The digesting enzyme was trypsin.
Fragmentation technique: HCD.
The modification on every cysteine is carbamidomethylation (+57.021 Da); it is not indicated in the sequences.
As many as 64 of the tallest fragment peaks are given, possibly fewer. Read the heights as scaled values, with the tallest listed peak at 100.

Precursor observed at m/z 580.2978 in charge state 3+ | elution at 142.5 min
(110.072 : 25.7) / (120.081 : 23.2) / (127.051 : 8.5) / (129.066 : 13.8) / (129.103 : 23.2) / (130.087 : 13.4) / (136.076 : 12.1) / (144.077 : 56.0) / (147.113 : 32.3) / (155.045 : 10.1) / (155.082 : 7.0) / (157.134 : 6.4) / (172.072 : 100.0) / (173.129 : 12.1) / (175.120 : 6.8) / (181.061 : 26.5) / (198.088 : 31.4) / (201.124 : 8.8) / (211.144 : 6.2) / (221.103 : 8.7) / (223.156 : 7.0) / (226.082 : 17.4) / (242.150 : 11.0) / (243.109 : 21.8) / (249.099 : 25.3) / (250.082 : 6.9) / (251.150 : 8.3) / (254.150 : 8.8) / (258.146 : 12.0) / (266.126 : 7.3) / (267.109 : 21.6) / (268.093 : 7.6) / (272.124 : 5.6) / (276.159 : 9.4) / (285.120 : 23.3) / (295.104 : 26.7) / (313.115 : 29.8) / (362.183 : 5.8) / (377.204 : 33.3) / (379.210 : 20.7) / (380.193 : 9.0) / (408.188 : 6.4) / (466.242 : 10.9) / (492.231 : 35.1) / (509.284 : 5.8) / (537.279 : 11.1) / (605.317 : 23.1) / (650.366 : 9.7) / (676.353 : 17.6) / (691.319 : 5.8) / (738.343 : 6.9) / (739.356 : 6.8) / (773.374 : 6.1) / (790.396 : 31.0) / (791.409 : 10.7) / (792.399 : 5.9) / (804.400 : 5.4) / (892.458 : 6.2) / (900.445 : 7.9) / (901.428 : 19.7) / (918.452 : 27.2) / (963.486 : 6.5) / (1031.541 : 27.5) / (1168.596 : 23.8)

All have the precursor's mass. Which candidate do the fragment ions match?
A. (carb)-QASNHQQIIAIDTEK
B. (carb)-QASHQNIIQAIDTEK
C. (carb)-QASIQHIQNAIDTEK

C
Totals of matched b and y ions: 8 for A, 9 for B and 12 for C.

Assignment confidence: secure, 99%
Fragment ions:
* 172.07 = b1
* 144.08 = a1
* 492.23 = y4
* 377.20 = y3
* 147.11 = y1
* 790.40 = y7
* 313.12 = b3-NH3
* 1031.54 = y9
* 918.45 = y8
* 110.07 = immonium H
* 1168.60 = y10
* 129.10 = y1-H2O
* 605.32 = y5
* 243.11 = b2
* 379.21 = int IQH
* 901.43 = y8-NH3
* 676.35 = y6
* 226.08 = b2-NH3
* 130.09 = y1-NH3
* 173.13 = int SI-CO
* 258.15 = y2-H2O
* 242.15 = int IQ
* 466.24 = b8-H2O++
* 276.16 = y2
* 201.12 = int SI
* 251.15 = int HI
* 900.45 = y8-H2O
* 266.13 = int QH
* 223.16 = int HI-CO
* 773.37 = y7-NH3
* 691.32 = b6-NH3
* 804.40 = b7-NH3